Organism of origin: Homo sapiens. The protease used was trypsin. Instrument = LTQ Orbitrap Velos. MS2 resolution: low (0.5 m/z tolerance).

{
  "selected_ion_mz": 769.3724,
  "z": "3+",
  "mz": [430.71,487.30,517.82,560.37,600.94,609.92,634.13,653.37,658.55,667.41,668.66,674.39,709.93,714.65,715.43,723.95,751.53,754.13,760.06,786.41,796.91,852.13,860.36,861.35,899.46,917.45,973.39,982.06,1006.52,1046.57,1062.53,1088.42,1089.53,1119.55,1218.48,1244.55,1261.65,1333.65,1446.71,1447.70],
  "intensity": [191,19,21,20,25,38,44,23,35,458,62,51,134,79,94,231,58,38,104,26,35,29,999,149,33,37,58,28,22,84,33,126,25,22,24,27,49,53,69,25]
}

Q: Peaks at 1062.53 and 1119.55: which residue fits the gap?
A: A difference of 57.02 is observed; it matches glycine (G), residue mass 57.02.

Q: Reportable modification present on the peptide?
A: Yes, modified as follows: carbamidomethylation on K7.

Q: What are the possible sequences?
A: ITEELQK[Carbamidomethyl]YGVDIPEDENEK
Estimated confidence: 90%

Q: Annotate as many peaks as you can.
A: 430.71: y7^2; 600.94: b10-H2O^2; 609.92: b10^2; 634.13: y5; 667.41: b11^2; 723.95: b12^2; 796.91: y13^2; 860.36: y7; 861.35: y7 iso1; 899.46: b7; 917.45: y15^2; 973.39: y8; 982.06: y16^2; 1046.57: y17^2; 1062.53: b8; 1088.42: y9; 1089.53: y9 iso1; 1119.55: b9; 1218.48: b10; 1244.55: y11; 1333.65: b11; 1446.71: b12; 1447.70: b12 iso1